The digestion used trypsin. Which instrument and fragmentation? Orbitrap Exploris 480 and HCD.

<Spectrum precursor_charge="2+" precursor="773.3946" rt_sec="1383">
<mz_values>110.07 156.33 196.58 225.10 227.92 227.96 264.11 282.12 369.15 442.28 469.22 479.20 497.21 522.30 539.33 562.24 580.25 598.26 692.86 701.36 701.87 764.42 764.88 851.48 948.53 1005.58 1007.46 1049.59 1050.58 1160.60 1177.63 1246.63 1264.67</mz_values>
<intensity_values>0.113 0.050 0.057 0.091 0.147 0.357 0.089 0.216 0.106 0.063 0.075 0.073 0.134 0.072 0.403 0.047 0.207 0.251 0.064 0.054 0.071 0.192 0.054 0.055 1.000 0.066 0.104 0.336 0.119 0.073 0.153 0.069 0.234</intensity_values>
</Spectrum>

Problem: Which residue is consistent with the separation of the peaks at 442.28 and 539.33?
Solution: The distance between the peaks is 97.05, which fits the residue mass of proline (P), 97.05.

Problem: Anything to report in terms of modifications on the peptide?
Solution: No reportable modification.

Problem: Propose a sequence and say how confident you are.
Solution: GSHSQTPSPGAPPLGR
Match confidence: 0.99
Alternative assignments: nothing close

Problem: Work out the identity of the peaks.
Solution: 442.28 y(4), 539.33 y(5) +P, 851.48 y(9), 948.53 y(10) +P, 1177.63 y(12) +QT, 1264.67 y(13) +S, 282.12 b(3) +GSH, 369.15 b(4) +S, 497.21 b(5) +Q, 598.26 b(6) +T, 1007.46 b(11), 522.30 y(5)-17, 1160.60 y(12)-17, 692.86 y(14)-17^2, 264.11 b(3)-18, 479.20 b(5)-18, 580.25 b(6)-18, 469.22 a(5), 764.88 p-17^2, 225.10 internal-SH, 110.07 imm(H)

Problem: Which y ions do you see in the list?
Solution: y4, y5, y9, y10, y12 and y13.

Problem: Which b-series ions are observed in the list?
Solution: b3, b4, b5, b6 and b11.

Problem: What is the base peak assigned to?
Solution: m/z 948.53 is labelled y(10), which refers to the last 10 residues (PSPGAPPLGR), charge 1+.